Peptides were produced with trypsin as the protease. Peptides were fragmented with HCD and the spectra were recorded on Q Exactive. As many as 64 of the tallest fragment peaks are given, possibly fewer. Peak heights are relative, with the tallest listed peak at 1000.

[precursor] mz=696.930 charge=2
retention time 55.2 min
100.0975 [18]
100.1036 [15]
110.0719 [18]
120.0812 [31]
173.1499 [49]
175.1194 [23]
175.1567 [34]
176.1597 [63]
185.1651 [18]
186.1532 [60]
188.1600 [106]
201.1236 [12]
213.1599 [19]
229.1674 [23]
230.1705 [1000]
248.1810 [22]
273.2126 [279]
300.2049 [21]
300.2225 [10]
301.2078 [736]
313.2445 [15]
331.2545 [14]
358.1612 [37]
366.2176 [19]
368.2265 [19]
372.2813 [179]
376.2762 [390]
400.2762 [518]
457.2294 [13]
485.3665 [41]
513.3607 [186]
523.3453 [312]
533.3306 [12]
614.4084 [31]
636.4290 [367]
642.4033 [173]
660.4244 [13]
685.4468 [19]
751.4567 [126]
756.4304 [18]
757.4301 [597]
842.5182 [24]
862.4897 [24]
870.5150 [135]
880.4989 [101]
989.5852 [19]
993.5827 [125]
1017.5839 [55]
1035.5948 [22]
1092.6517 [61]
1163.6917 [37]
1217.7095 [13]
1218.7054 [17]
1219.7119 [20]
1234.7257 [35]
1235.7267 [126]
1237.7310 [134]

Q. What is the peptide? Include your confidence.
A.
  [+229.1629]-AVLEDIFK[+229.1629] (99%)

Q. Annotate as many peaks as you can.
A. imm. F (120.0812); VL-CO internal (185.1651); VL internal (213.1599); intact tag (230.1705); a1+ (273.2126); b1+ (301.2078); LED internal (358.1612); a2+ (372.2813); y1+ (376.2762); b2+ (400.2762); VLED internal (457.2294); a3+ (485.3665); b3+ (513.3607); y2+ (523.3453); a4+ (614.4084); y3+ (636.4290); b4+ (642.4033); y4+ (751.4567); b5+ (757.4301); a6+ (842.5182); y5-H2O+ (862.4897); b6+ (870.5150); y5+ (880.4989); a7+ (989.5852); y6+ (993.5827); b7+ (1017.5839); y7+ (1092.6517)